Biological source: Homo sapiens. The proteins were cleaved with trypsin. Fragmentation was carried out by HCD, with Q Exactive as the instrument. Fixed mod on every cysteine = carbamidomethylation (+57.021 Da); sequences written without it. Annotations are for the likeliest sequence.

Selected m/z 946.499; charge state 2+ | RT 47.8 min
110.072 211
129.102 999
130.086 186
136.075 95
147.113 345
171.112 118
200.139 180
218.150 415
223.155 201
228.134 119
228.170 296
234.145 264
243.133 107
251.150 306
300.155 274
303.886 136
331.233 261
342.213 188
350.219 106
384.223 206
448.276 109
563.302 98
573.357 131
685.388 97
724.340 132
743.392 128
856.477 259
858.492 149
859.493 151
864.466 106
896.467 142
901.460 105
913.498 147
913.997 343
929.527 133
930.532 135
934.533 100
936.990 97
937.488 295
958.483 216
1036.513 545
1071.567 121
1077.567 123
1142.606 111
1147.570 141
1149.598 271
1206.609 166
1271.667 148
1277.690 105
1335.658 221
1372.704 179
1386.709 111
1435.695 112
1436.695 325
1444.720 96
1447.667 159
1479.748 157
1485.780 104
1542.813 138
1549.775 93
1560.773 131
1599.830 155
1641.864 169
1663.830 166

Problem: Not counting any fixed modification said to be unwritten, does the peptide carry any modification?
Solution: None.

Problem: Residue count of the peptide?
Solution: The peptide is 18 residues long.

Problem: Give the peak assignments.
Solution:
| m/z | ion |
|---|---|
| 147.113 | y(1) +K |
| 234.145 | y(2) +S |
| 448.276 | y(4) +TI |
| 563.302 | y(5) +D |
| 1036.513 | y(10) |
| 1149.598 | y(11) +I |
| 1277.690 | y(12) +K |
| 1479.748 | y(14) +SD |
| 171.112 | b(2) +LG |
| 300.155 | b(3) +E |
| 743.392 | b(7) |
| 856.477 | b(8) +I |
| 913.498 | b(9) +G |
| 1444.720 | b(14) |
| 129.102 | y(1)-H2O |
| 130.086 | y(1)-NH3 |
| 896.467 | b(9)-NH3 |
| 937.488 | precursor-H2O 2+ |

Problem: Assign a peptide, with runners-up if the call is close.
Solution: LGELSDKIGSTIDDTISK
Posterior probability: 99%
Another precursor seems to contribute: VKNLTEEM[Oxidation]AGLDEIIAK, charge 2, m/z 945.50; its peaks: y(2) 218.150, b(2) 228.170, y(3) 331.233, b(3) 342.213, y(5) 573.357, b(6) 685.388, y(8) 858.492, y(9) 929.527, y(13) 1435.695